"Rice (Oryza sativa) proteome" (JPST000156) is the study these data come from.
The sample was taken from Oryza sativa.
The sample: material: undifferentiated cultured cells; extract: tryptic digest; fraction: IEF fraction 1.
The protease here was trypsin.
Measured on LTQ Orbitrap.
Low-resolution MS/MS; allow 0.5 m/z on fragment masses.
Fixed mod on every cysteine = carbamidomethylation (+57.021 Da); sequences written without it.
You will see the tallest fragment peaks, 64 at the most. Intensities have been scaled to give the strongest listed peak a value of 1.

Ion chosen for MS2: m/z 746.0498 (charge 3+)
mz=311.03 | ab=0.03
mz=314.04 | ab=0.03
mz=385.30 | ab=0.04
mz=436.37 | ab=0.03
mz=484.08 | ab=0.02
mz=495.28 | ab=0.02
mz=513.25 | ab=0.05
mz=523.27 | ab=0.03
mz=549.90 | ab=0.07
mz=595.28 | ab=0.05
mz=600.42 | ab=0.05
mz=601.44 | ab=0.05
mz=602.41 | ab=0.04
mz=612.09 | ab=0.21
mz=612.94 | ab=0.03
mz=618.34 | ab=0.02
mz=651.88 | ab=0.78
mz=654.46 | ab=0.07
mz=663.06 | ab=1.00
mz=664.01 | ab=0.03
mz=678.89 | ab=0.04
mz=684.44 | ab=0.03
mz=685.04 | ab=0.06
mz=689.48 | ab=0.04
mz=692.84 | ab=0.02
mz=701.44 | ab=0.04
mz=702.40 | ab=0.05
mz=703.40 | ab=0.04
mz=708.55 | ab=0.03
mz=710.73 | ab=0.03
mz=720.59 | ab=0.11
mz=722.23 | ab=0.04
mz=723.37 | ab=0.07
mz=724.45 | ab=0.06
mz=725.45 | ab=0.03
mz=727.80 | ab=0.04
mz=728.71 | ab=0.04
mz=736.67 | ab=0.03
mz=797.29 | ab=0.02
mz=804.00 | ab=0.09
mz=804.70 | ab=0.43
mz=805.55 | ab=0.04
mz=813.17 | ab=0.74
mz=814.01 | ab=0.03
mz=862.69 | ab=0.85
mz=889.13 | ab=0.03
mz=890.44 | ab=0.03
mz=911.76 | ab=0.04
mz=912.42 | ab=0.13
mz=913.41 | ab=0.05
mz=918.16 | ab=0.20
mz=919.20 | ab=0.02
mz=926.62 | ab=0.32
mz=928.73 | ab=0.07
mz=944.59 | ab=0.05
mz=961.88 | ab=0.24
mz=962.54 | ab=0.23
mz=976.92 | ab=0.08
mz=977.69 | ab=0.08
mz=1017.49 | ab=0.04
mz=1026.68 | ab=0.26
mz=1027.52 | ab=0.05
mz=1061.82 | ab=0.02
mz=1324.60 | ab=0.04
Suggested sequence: LAEAQVQGDPENLKPEQLEK 0.99
Bond coverage: 7 of 19 | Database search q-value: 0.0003 | Observed mass: 2235.128 Da | Stretches of unproven order: L1-A2, Q7-G8, P10-K20
Peaks accounted for:
663.06 y11++
862.69 y15++
813.17 y14++
926.62 y16++
1026.68 y18++
961.88 y17++
612.09 b6 or y16-H2O+++
912.42 b9
720.59 y12++
804.00 y14-H2O++
723.37 b7-NH3
513.25 b5
913.41 b9 M+1
595.28 b6-NH3
1324.60 y11
385.30 b4
314.04 b3
797.29 b8
495.28 b5-H2O